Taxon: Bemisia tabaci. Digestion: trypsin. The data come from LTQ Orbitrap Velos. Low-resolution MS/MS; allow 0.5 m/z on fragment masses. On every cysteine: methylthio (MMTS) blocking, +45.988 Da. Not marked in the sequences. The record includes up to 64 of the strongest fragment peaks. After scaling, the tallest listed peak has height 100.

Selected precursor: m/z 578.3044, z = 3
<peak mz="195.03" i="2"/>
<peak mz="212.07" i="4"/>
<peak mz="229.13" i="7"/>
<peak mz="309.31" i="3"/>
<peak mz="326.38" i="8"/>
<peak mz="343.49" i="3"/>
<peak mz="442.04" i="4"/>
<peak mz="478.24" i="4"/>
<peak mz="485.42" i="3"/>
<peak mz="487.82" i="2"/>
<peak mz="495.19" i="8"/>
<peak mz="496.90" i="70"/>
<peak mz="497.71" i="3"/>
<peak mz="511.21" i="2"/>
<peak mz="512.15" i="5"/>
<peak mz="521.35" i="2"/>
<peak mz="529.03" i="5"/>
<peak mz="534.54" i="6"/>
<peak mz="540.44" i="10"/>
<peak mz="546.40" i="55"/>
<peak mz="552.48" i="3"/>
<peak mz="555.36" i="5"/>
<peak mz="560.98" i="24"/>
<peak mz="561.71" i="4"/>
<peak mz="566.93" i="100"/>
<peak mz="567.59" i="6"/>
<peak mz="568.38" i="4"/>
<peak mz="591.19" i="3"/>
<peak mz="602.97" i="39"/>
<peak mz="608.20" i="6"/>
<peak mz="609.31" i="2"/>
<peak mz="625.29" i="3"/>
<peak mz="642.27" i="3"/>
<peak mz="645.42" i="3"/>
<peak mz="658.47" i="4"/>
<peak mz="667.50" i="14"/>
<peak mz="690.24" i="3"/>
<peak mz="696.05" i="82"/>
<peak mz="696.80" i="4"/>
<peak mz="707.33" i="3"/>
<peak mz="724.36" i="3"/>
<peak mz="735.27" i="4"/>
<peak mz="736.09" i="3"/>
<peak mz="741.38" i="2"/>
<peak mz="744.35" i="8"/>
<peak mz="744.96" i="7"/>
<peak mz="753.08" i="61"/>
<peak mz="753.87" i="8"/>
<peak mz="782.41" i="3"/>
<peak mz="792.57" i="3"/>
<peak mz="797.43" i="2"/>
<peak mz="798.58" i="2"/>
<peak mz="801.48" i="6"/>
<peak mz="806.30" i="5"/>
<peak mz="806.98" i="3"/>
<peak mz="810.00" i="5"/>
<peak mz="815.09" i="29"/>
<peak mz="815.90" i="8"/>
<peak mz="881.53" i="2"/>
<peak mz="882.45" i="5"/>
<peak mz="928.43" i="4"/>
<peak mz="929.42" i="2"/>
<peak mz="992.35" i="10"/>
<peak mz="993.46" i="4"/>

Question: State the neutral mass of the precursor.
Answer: It is 1731.891 Da, since (m/z − 1.00728) × 3 gives that value.

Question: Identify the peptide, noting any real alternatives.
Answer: NNNGEIVPLHVQVGDK (prob. 99%)

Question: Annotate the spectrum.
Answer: y13^2 696.05, y9^2 496.90, y14^2 753.08, y5 or y10^2 546.40, y11^2 602.97, y12^2 667.50, y9 992.35, y15^3 540.44, b2 229.13, y15^2 810.00, b2-17 212.07, y9 iso1 993.46, b7-17 724.36, b6 642.27, b6-17 625.29, y7 782.41, y6 645.42, b7 741.38

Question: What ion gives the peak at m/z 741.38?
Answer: m/z: 741.38 | Ion: b7 | Description: the first 7 residues (NNNGEIV), charge 1+

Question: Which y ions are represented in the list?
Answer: y6, y7, y9, y11, y12, y13, y14 and y15.

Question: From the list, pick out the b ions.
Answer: b2, b6 and b7.

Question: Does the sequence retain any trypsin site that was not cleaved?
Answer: It has none.